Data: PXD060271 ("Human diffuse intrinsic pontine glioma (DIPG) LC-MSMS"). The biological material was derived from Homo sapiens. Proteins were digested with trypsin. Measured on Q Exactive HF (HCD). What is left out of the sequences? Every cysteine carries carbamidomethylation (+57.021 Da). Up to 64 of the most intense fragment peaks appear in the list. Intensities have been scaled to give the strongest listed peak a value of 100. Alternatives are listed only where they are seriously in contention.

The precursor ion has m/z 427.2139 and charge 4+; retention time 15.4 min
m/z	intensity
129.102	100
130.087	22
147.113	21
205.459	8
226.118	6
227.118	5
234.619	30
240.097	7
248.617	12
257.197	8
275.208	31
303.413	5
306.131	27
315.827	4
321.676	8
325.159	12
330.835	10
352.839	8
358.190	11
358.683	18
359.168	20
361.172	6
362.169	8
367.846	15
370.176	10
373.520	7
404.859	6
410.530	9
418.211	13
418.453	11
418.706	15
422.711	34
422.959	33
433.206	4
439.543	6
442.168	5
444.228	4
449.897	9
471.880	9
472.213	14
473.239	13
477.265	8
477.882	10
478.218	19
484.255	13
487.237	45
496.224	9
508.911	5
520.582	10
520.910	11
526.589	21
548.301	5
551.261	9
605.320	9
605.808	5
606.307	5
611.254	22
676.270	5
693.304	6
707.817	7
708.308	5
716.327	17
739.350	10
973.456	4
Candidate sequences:
- SRDHDKPHQQSDKK	high, 99%
Modifications: none
Formula: C69H112N26O25
Precursor error: -1.6 ppm
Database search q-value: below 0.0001
Organism: Homo sapiens
Measured neutral mass: 1704.826 Da
Peak labels:
y1 147.113
y2 275.208
y4 477.265
y5 605.320
y8^2 484.255
y9^2 548.301
y10^2 605.808
y11^3 449.897
b3 359.168
b4 496.224
b4^2 248.617
b5 611.254
b5^2 306.131
b6 739.350
b6^2 370.176
b7^2 418.706
b8 973.456
b8^2 487.237
b8^3 325.159
b9^2 551.261
b9^3 367.846
b10^3 410.530
b11^3 439.543
b12^2 716.327
b12^3 477.882
b13^3 520.582
y1-H2O 129.102
y1-NH3 130.087
y2-H2O 257.197
y6-H2O^2 358.190
y6-NH3^2 358.683
b2-NH3 227.118
b4-H2O 478.218
b6-H2O^2 361.172
b12-NH3^2 707.817
prec-H2O^4 422.711
prec-NH3^4 422.959
y10^2+i 606.307